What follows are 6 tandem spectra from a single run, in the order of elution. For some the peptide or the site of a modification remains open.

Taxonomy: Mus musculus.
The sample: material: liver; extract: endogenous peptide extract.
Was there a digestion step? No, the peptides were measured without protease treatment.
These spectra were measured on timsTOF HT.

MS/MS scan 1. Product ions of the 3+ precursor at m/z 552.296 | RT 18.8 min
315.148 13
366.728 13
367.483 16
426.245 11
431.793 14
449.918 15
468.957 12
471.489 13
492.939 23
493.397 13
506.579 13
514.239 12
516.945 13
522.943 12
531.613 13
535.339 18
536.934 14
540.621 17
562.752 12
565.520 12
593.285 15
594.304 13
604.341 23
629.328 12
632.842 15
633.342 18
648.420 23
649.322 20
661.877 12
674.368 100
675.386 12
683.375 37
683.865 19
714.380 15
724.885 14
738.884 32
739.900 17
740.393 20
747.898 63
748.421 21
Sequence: VHKAVLTIDETGTEAA
Reliability: 90%
Ion assignments:
- 366.728: b_7-NH3^2+
- 535.339: b_5
- 604.341: b_11^2+
- 648.420: b_6
- 674.368: b_13-H2O^2+
- 683.375: b_13^2+
- 747.898: b_14^2+

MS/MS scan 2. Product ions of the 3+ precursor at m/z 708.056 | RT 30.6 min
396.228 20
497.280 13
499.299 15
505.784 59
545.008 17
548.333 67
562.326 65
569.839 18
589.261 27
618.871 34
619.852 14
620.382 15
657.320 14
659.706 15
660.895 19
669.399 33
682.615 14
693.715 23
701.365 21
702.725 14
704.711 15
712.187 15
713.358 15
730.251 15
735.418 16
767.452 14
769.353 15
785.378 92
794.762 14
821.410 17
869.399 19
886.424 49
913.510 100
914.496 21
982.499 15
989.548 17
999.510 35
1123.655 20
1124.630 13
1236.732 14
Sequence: KIQASVATNPIITPVAQENQ
Reliability: 90%
Ion assignments:
- 497.280: b_10-NH3^2+
- 505.784: b_10^2+
- 562.326: b_11^2+
- 589.261: y_5
- 618.871: b_12^2+
- 669.399: b_13^2+
- 767.452: b_15^2+
- 785.378: y_7
- 869.399: y_8-NH3
- 886.424: y_8
- 913.510: b_9
- 999.510: y_9
- 1123.655: b_11
- 1236.732: b_12

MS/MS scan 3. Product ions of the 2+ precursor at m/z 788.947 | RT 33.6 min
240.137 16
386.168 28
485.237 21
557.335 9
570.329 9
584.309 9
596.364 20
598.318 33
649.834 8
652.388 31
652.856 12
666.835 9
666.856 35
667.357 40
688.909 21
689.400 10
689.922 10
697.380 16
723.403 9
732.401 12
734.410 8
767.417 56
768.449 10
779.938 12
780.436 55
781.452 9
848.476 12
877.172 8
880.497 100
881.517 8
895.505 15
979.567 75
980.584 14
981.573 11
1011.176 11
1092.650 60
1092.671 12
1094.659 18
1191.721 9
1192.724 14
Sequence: AEGQVLVLDGRGHLL
Reliability: 99%
Ion assignments:
- 386.168: b_4
- 485.237: b_5
- 570.329: a_6
- 596.364: y_11^2+
- 598.318: b_6
- 652.388: y_6
- 666.856: b_13^2+
- 667.357: b_13^2+ M+1
- 688.909: y_13^2+
- 697.380: b_7
- 723.403: b_14^2+
- 767.417: y_7
- 779.938: precursor-H2O^2+
- 780.436: precursor-NH3^2+
- 880.497: y_8
- 979.567: y_9
- 1092.650: y_10
- 1191.721: y_11

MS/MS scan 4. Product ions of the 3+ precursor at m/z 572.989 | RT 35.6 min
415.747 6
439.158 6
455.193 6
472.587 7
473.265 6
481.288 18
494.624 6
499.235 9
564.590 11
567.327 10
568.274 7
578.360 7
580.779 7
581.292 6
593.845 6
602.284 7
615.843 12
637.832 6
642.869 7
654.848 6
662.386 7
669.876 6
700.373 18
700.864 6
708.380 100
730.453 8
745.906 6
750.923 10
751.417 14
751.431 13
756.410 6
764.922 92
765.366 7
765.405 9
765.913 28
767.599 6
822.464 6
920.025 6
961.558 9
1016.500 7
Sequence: TRLYKWIPQNDLLG
Reliability: 45%
Also possible: TRIYKWLPQNDLLG 45%
Ion assignments (first sequence):
- 455.193: int. PQND
- 481.288: b_7^2+
- 568.274: int. PQNDL
- 593.845: b_9^2+
- 708.380: b_11^2+
- 756.410: b_12-NH3^2+
- 764.922: b_12^2+
- 961.558: b_7

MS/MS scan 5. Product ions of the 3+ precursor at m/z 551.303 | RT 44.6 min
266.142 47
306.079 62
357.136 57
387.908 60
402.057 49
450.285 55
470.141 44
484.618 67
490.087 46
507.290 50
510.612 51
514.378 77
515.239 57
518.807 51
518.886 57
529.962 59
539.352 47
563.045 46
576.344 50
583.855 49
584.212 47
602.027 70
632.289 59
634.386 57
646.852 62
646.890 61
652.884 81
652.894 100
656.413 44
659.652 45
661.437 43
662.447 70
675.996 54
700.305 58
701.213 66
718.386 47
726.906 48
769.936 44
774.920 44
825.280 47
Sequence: NSFHDVYKFIRLL
Reliability: 90%
Ion assignments:
- 514.378: y_4
- 583.855: y_9^2+
- 584.212: b_5-NH3
- 661.437: y_5
- 700.305: b_6

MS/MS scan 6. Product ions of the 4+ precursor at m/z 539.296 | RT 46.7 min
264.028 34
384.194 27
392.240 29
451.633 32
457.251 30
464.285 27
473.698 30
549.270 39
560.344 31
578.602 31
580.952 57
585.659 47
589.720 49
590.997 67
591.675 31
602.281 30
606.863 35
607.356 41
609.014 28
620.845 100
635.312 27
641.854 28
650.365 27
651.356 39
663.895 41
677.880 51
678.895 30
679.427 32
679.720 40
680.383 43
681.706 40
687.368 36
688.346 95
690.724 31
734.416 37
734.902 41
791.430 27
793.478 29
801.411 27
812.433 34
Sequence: LARTMDIPRSVLNFRFFA
Reliability: 90%
Ion assignments:
- 384.194: y_3
- 590.997: b_15^3+
- 620.845: b_11^2+
- 687.368: y_5
- 688.346: b_6
- 734.416: b_13^2+
- 791.430: y_13^2+
- 801.411: y_6